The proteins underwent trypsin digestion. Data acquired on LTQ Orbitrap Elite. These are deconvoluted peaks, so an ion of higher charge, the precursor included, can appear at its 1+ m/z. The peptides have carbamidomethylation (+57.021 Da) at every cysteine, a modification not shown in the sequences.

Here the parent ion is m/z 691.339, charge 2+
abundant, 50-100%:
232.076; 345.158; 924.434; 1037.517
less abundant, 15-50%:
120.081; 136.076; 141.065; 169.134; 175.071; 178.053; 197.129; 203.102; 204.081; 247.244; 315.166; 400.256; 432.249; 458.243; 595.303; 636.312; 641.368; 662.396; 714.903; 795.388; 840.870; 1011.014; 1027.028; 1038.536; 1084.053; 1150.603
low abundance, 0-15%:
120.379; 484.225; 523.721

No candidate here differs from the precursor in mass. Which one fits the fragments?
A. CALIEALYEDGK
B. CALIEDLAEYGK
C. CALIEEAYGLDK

Option: C; peptide: CALIEEAYGLDK. Matched b and y ions: 7 for A, 7 for B and 9 for C.

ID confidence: 0.99
Fragment annotation:
Y immonium	136.076
a2	204.081
b2	232.076
b3	345.158
y4	432.249
b4	458.243
y5	595.303
y7	795.388
y8	924.434
y9	1037.517
y10	1150.603